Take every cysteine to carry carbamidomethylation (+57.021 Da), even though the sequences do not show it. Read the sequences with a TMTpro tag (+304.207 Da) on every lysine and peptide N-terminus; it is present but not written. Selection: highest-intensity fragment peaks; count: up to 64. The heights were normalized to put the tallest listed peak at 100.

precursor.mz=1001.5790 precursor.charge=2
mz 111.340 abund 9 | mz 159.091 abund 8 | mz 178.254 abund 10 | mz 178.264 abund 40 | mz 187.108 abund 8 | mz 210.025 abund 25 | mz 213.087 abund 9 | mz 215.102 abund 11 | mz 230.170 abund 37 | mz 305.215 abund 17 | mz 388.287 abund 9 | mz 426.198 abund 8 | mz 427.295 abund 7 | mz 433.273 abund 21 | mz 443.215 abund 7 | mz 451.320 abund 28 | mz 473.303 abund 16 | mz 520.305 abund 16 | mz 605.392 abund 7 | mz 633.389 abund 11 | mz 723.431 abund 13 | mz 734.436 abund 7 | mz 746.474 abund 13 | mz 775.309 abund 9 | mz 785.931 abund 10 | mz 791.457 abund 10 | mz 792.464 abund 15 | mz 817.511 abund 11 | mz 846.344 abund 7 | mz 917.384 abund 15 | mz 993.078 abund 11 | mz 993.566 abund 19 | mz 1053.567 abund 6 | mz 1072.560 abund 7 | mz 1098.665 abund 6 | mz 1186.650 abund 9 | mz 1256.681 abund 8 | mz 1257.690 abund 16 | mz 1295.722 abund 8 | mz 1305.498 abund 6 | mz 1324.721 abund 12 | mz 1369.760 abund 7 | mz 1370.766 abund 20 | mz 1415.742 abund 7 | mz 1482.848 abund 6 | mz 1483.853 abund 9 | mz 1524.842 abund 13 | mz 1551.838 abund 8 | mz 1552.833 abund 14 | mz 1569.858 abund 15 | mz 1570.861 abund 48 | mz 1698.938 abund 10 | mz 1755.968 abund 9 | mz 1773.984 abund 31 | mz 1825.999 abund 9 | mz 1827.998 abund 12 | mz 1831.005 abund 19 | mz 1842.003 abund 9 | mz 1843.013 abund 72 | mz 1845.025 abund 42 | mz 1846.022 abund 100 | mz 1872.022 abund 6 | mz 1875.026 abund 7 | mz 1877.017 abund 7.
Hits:
  QSILAIQNEVEK with a sodium ion in place of a proton (+21.982 Da); the site is not settled [90%]
From protein: Alpha-actinin-2 (Actn2, Q9JI91); Position in protein: 573-584
Peak assignments:
* 305.215 = tag ion
* 433.273 = b1
* 451.320 = y1
* 520.305 = b2
* 605.392 = a3
* 633.389 = b3
* 746.474 = b4
* 817.511 = b5
* 1072.560 = y6
* 1256.681 = y8
* 1369.760 = y9
* 1482.848 = y10
* 1483.853 = y10 isotope
* 1551.838 = b11
* 1552.833 = b11 isotope

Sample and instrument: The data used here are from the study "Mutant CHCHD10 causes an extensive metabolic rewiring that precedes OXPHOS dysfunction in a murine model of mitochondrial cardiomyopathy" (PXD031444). The origin of the sample is Mus musculus. Experimental condition: material: heart. Proteins were digested with trypsin. Data were collected with HCD fragmentation on Orbitrap Fusion Lumos.